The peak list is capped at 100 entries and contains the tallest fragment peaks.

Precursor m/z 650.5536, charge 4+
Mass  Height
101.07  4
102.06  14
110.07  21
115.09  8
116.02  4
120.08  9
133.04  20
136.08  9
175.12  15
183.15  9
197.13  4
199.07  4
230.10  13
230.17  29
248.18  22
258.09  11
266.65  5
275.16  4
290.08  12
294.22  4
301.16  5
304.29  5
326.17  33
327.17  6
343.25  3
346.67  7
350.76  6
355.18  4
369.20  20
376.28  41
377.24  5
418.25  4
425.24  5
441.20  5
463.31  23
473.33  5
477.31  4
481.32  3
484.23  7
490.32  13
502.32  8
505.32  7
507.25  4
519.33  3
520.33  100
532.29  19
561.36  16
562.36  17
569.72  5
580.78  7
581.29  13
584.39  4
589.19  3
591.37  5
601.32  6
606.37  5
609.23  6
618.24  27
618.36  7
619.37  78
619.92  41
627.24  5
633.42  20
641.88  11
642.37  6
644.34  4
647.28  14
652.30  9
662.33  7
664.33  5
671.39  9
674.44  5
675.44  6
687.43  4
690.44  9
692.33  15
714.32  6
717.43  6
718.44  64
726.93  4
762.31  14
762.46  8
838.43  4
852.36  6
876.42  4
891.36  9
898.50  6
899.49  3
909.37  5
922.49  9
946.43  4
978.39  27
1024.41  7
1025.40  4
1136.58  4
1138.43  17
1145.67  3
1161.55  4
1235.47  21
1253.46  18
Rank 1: (+229.16)-STNC(+57.02)C(+57.02)GDNDPIDVC(+57.02)EIGSK(+229.16) (very strong, 99%)
Modifications: a TMT 6/10/11-plex tag on the N-terminus, carbamidomethylation on C4, carbamidomethylation on C5, carbamidomethylation on C14 and a TMT 6/10/11-plex tag on K19
Precursor error: +3.3 ppm
Share of listed intensity explained: 36%
Backbone bonds with an ion: 14 of 18
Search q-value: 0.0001
From protein: inorganic diphosphatase (Ppa2, D4A830)
Organism: Rattus norvegicus
Fragment ions:
y1	376.28
y2	463.31
y3	520.33
y4	633.42
y5	762.46
y6	922.49
y8	1136.58
b2	418.25
b3	532.29
b4	692.33
b5	852.36
b6	909.37
b7	1024.41
b9	1253.46
y3-18	502.32
b6-18	891.36
b9-18	1235.47
a4	664.33
internal-DPI	326.17
internal-PIDV	425.24
internal-DPID	441.20
internal-PIDVC(+57.02)E	714.32
immonium E	102.06
immonium C(cam)	133.04
intact tag	230.17

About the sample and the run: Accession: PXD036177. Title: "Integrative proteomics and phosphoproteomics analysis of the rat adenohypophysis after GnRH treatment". The sample material stems from Rattus norvegicus. Recorded for this sample: material: adenohypophysis; multiplexed conditions: negative control and GnRH (gonadorelin) treated. Enzymatic digestion was performed using trypsin. Which instrument and fragmentation? Q Exactive HF and HCD.